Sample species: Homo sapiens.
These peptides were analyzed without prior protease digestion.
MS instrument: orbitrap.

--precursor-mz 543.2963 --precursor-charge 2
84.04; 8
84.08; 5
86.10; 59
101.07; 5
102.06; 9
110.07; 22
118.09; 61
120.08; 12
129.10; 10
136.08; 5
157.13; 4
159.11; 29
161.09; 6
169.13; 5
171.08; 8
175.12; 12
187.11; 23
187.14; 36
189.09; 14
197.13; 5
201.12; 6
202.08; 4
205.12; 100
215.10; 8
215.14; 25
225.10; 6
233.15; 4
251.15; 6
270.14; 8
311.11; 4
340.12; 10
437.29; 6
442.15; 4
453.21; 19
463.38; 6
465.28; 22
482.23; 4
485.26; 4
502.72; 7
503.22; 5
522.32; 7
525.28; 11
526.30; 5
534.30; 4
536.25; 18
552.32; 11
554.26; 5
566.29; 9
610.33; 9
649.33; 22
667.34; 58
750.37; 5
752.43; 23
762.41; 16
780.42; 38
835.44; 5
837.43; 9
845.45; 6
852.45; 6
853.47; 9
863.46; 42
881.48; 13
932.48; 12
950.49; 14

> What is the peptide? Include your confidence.
1. TLIHSDLTSV, 99%

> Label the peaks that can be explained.
immonium L/I = 86.10 | immonium H = 110.07 | y1+ = 118.09 | int TS-CO = 161.09 | int TS-H2O = 171.08 | y2-H2O+ = 187.11 | a2+ = 187.14 | int TS = 189.09 | b2-H2O+ = 197.13 | y2+ = 205.12 | b2+ = 215.14 | int HS = 225.10 | int IH = 251.15 | int HSD = 340.12 | a4+ = 437.29 | int IHSD = 453.21 | b4+ = 465.28 | b5+ = 552.32 | b6-H2O+ = 649.33 | b6+ = 667.34 | a7+ = 752.43 | b7-H2O+ = 762.41 | b7+ = 780.42 | b8-H2O+ = 863.46 | b8+ = 881.48 | b9-H2O+ = 950.49

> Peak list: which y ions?
y1 and y2.

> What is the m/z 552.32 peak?
m/z 552.32 = b5+; the first 5 residues (TLIHS), charge 1+.

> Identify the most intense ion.
m/z 205.12 corresponds to y2+, i.e. the last 2 residues (SV), charge 1+.

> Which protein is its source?
Plexin-C1 (PLXNC1, O60486), residues 370 to 379.